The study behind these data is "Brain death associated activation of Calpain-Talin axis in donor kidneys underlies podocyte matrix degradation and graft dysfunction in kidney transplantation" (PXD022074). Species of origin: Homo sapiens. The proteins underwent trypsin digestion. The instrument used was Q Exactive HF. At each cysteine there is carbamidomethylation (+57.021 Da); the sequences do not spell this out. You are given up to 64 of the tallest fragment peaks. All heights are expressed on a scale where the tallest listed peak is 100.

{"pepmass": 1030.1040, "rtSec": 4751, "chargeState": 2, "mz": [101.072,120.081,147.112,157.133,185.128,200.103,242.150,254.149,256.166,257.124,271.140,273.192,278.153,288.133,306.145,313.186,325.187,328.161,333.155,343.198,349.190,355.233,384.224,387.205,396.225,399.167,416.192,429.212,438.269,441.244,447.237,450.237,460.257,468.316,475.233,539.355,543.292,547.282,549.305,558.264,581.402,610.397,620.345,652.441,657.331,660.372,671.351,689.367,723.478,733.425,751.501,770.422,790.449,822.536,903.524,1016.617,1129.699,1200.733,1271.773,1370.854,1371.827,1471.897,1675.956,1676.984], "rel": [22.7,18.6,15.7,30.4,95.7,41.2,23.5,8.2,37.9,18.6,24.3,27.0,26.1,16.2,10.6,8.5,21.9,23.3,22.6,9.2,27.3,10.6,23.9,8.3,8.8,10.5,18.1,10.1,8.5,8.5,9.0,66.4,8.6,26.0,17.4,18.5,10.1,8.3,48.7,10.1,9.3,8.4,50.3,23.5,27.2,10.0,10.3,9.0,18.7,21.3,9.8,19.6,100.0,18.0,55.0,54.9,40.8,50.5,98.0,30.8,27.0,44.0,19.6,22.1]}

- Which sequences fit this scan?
  IAAQGFTVAAILLGLAVTAMK
How sure: 0.99

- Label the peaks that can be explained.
  147.11: y1+ | 278.15: y2+ | 349.19: y3+ | 450.24: y4+ | 549.31: y5+ | 620.35: y6+ | 733.43: y7+ | 790.45: y8+ | 903.52: y9+ | 1016.62: y10+ | 1129.70: y11+ | 1200.73: y12+ | 1271.77: y13+ | 1370.85: y14+ | 1471.90: y15+ | 185.13: b2+ | 256.17: b3+ | 384.22: b4+ | 441.24: b5+ | 689.37: b7+ | 671.35: b7-H2O+ | 770.42: b8-H2O+ | 157.13: a2+ | 200.10: internal AQ | 242.15: internal VAA | 257.12: internal AQG | 271.14: internal AAQ | 288.13: internal GFT-H2O | 306.15: internal GFT | 328.16: internal AAQG | 333.16: internal QGF | 343.20: internal TVAA | 355.23: internal VAAI | 101.07: Imm-Q | 120.08: Imm-F

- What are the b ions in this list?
  b2, b3, b4, b5 and b7.

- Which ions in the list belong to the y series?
  y1, y2, y3, y4, y5, y6, y7, y8, y9, y10, y11, y12, y13, y14 and y15.

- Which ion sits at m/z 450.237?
  m/z: 450.237 | Ion: y4+ | Description: the last 4 residues (TAMK), charge 1+

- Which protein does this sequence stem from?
  HIG1 domain family member 2A, mitochondrial (HIGD2A, Q9BW72), residues 83 to 103.